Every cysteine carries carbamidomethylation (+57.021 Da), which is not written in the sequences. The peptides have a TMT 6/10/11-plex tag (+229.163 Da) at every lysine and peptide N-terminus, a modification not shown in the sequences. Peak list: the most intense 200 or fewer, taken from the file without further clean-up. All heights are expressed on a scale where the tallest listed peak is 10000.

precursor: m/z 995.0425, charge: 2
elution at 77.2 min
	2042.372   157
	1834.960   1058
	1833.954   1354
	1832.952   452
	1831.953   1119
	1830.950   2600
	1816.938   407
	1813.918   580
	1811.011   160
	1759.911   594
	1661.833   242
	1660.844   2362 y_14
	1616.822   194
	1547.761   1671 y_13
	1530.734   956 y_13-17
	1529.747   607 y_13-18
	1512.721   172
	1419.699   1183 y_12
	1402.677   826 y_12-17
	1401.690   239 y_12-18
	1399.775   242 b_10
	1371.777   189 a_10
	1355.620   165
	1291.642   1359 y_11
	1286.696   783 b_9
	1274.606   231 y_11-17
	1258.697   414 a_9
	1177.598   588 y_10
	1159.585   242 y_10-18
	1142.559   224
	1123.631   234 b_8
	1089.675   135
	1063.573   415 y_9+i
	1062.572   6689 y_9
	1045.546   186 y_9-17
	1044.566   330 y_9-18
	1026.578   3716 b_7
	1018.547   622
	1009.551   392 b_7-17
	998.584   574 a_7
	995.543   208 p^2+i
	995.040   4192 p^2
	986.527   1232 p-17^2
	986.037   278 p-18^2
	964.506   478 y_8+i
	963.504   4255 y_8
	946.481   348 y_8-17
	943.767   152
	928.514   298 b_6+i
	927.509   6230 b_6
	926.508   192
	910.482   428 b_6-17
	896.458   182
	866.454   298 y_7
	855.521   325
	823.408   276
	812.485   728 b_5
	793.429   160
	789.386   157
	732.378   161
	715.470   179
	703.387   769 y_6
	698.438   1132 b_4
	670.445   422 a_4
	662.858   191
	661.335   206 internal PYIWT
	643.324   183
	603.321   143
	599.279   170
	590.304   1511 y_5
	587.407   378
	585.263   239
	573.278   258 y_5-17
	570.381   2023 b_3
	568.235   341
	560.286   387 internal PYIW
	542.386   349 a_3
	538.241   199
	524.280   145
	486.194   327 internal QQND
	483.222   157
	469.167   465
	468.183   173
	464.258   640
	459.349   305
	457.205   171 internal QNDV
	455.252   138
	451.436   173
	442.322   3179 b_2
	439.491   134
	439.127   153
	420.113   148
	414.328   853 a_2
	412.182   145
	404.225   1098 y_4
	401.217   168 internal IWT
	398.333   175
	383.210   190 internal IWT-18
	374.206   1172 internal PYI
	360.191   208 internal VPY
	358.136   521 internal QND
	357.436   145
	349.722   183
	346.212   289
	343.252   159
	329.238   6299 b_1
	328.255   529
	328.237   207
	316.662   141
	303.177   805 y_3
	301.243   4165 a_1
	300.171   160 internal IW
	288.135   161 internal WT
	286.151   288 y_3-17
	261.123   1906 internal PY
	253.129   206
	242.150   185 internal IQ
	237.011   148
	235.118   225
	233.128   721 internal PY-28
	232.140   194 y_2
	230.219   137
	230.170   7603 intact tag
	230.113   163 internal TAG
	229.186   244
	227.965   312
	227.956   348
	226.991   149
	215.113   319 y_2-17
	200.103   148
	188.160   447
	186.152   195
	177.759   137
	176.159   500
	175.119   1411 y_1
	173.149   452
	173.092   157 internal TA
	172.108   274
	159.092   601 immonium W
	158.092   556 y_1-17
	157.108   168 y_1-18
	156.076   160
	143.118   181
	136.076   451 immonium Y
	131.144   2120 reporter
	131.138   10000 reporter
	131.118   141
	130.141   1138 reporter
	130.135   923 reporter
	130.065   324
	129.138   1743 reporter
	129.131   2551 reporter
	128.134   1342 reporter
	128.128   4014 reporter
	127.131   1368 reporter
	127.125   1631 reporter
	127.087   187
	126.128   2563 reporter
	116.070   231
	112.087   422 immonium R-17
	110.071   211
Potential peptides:
  VIQQNDVPYIWTAGR, confident
Mass error: +1.1 ppm; Intensity explained: 83%; Cleavages seen: 14 of 14; Protein match: HL04814p (slf, Q8SZK9); Position in protein: 101-115; Taxon: Drosophila melanogaster; Observed mass: 1988.070 Da

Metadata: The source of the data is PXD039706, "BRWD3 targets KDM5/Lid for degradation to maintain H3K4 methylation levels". The sample was prepared from Drosophila melanogaster. Sample details: material: embryos; time: 18-24 h after egg laying; extract: anti-HA immunoprecipitation; mixed conditions: BRWD3-HA IP and Oregon-R control IP, 3 replicates each. For digestion, trypsin was used. Fragmentation: HCD; instrument: Orbitrap Fusion.